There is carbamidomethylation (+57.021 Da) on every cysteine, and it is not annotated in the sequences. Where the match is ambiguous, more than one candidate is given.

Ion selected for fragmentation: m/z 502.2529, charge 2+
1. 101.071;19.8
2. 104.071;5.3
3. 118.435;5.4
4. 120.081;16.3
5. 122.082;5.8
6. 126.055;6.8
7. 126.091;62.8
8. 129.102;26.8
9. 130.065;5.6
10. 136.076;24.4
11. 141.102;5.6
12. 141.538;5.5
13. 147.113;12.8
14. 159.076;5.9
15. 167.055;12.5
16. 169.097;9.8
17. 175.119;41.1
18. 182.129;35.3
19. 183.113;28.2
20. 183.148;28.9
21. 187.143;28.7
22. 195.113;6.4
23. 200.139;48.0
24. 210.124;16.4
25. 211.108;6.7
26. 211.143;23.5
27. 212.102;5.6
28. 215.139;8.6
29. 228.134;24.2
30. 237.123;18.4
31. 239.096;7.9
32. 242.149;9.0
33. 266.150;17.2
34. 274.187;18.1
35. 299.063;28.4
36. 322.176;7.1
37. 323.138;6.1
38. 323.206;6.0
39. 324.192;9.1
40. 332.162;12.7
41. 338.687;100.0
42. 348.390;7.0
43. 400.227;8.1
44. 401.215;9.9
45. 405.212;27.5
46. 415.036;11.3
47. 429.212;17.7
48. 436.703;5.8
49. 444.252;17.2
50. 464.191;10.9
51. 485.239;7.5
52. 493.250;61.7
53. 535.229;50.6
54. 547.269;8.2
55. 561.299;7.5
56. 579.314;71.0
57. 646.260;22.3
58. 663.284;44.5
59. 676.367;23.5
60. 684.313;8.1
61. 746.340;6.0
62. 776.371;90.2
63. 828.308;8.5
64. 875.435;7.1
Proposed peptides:
* QVLQACER | 99%
Modified residues: only the fixed ones
Calculated monoisotopic mass: 1002.4917 Da
Precursor error: -0.4 ppm
Fragment matches: {"a1": 101.071, "y1": 175.119, "a2": 200.139, "b2-H2O": 210.124, "b2-NH3": 211.108, "b2": 228.134, "y5-H2O++": 323.138, "b3-H2O": 323.206, "b3-NH3": 324.192, "y3": 464.191, "prec-H2O++": 493.250, "y4": 535.229, "y5-NH3": 646.260, "y5": 663.284, "y6": 776.371, "y7": 875.435}

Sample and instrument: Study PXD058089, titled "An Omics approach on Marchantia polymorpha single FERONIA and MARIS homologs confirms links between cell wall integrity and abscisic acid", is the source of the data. Species sampled: Marchantia polymorpha. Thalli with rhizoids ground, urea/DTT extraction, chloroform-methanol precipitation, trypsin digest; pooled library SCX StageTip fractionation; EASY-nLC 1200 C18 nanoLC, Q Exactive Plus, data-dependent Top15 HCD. Recorded for this sample: run type: fraction series; material: thallus with rhizoids; pooled conditions: Tak-1, Tak-2, Mpfer-1, Mpmri-1; extract: strong cation exchange fractionation; fraction: SCX fraction 6. Enzyme used for proteolysis: trypsin. Fragment spectra were generated by HCD and measured on Q Exactive Plus.